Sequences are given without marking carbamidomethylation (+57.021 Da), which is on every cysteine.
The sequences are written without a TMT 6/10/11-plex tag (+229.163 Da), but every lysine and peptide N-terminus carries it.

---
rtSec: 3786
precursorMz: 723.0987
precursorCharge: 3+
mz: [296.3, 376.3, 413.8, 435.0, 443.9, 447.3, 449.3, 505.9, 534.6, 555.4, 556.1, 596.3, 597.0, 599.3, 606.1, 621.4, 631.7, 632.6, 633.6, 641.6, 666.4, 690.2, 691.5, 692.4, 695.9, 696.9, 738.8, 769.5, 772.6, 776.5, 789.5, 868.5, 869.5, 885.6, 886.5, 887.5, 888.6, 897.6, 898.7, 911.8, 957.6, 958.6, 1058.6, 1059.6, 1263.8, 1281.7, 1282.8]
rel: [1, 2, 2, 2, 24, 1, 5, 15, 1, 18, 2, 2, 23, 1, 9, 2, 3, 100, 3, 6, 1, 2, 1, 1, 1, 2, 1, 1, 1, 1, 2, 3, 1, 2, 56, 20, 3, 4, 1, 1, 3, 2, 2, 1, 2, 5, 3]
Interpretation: ALGQAVGALVTAPPASSAK - high
Calculated mass: 2166.2778 Da
Mass error: -1.6 ppm
Intensity explained: 87%
Protein: inosine/xanthosine triphosphatase (PECAL_4P20010, A0A8J2SUX5)
Location: 68-86
Protein's organism: Pelagomonas calceolata
Neutral mass: 2166.274 Da
Order not shown by the fragments: A1-G7, P13-K19
Ion assignments: b7++ = 413.8; y7++ = 443.9; b8++ = 449.3; b9++ = 505.9; b10++ = 555.4; b11-H2O++ = 597.0; b11++ = 606.1; b12-H2O++ = 632.6; b12++ = 641.6; y7+ = 886.5; y7+ iso1 = 887.5; b8+ = 897.6; b8+ iso1 = 898.7; y8+ = 957.6; y8+ iso1 = 958.6; y9+ = 1058.6; y9+ iso1 = 1059.6; b12+ = 1281.7; b12+ iso1 = 1282.8

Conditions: The biological material was derived from Pelagomonas calceolata. Experimental condition: strain: CCMP1756; material: cells; medium: Aquil synthetic seawater; mixed conditions: iron replete, deplete and resupply at high and low light, day and night, plus pooled reference; fraction: 10. Digestion: trypsin. Acquisition details: instrument LTQ Orbitrap Velos, fragmentation CID. Low-resolution MS/MS; allow 0.5 m/z on fragment masses.